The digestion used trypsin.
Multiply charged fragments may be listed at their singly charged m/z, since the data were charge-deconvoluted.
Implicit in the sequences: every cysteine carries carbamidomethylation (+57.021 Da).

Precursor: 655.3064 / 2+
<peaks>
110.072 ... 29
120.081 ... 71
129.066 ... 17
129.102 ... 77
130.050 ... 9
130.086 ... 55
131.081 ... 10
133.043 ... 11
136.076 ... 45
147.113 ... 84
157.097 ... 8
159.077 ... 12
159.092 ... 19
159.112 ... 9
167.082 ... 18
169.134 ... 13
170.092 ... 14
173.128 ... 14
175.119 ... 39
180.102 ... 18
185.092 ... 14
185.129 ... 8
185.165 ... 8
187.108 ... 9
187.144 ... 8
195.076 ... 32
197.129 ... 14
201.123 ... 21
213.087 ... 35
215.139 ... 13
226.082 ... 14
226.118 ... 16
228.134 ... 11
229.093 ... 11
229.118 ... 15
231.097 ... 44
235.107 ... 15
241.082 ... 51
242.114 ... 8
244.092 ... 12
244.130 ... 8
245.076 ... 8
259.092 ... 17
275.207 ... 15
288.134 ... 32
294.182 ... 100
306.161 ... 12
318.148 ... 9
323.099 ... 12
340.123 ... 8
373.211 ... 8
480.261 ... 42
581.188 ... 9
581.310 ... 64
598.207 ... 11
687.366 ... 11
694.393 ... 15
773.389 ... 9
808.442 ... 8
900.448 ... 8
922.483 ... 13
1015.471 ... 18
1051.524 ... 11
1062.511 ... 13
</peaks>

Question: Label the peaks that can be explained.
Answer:
y1: 147.113
y2: 294.182
y3: 480.261
y4: 581.310
y5: 694.393
y6: 808.442
y7: 922.483
y8: 1051.524
b2: 259.092
y1-18: 129.102
y1-17: 130.086
b2-18: 241.082
b5-18: 598.207
a2: 231.097
int. IT-28: 187.144
int. IT-18: 197.129
int. IT: 215.139
int. EN-18: 226.082
int. NI: 228.134
int. NN: 229.093
int. EN: 244.092
int. TW: 288.134
F immonium: 120.081
W immonium: 159.092

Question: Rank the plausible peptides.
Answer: EEENNITWFK
Match confidence: firm

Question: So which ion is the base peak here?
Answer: The signal at m/z 294.182 corresponds to y2, namely the last 2 residues (FK), charge 1+.

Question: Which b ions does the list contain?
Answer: b2.